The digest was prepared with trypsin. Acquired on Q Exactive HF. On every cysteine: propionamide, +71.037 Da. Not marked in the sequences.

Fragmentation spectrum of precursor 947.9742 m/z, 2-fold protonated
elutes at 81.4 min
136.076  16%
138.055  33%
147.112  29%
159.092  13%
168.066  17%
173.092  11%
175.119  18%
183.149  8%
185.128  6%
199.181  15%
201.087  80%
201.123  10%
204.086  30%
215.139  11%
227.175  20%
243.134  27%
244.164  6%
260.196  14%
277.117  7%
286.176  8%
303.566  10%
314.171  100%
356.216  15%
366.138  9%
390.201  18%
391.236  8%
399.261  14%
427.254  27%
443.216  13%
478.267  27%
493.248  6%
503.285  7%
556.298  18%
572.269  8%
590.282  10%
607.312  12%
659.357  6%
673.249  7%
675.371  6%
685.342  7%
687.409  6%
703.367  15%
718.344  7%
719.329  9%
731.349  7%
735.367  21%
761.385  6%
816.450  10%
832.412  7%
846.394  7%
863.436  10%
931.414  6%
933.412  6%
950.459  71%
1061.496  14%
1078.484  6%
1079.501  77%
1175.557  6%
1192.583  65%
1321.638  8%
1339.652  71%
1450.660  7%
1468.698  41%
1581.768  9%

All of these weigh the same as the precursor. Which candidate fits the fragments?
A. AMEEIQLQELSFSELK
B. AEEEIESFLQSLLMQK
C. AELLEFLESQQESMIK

Pick C, AELLEFLESQQESMIK.

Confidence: confident
Fragment assignments: 147.112 [y1], 173.092 [a2], 199.181 [internal LL-CO], 201.087 [b2], 215.139 [internal EL-CO], 227.175 [internal LL], 243.134 [internal EL], 260.196 [y2], 277.117 [internal EF], 286.176 [a3], 314.171 [b3], 356.216 [internal ELL], 390.201 [internal LEF], 391.236 [y3], 399.261 [a4], 427.254 [b4], 478.267 [y4], 503.285 [internal LLEF], 556.298 [b5], 590.282 [y5-NH3], 607.312 [y5], 675.371 [a6], 703.367 [b6], 718.344 [y6-NH3], 735.367 [y6], 816.450 [b7], 846.394 [y7-NH3], 863.436 [y7], 950.459 [y8], 1061.496 [y9-H2O], 1079.501 [y9], 1175.557 [y10-NH3], 1192.583 [y10], 1321.638 [y11-H2O], 1339.652 [y11], 1468.698 [y12], 1581.768 [y13]